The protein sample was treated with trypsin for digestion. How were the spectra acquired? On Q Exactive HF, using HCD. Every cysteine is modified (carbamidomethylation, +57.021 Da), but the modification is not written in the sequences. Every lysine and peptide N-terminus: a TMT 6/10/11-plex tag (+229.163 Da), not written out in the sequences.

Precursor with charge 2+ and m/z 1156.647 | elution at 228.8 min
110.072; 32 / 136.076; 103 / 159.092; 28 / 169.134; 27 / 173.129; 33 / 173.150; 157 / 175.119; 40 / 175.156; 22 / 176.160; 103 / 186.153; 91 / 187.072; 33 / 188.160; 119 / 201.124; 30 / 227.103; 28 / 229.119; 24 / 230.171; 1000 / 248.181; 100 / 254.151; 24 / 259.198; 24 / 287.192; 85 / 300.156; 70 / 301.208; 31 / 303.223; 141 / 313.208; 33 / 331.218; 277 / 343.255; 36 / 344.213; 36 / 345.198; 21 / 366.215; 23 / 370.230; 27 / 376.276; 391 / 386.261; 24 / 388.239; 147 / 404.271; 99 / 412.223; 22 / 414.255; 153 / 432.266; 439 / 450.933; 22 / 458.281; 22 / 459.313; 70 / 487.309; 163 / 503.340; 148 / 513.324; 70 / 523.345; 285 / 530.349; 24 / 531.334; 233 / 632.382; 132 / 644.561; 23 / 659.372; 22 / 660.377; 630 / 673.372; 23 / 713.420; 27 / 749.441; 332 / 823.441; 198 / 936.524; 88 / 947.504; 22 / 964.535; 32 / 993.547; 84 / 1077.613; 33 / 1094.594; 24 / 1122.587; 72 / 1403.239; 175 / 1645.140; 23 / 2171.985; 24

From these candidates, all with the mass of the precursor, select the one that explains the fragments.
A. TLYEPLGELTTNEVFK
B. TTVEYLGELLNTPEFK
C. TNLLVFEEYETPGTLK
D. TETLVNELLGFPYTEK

Final answer: B, TTVEYLGELLNTPEFK. Ion matches (b and y): 3 for A, 13 for B, 2 for C and 2 for D.

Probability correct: 99%
Peaks accounted for: Imm-Y 136.076, internal TV-CO 173.129, internal GE 187.072, internal TV 201.124, internal PE 227.103, internal VE 229.119, whole tag 230.171, internal LGE 300.156, a1+ 303.223, b1+ 331.218, y1+ 376.276, a2+ 404.271, b2-H2O+ 414.255, b2+ 432.266, a3+ 503.340, b3-H2O+ 513.324, y2+ 523.345, b3+ 531.334, a4+ 632.382, b4+ 660.377, y4+ 749.441, b5+ 823.441, b6+ 936.524, y6-NH3+ 947.504, y6+ 964.535, b7+ 993.547, y7+ 1077.613, a8+ 1094.594, b8+ 1122.587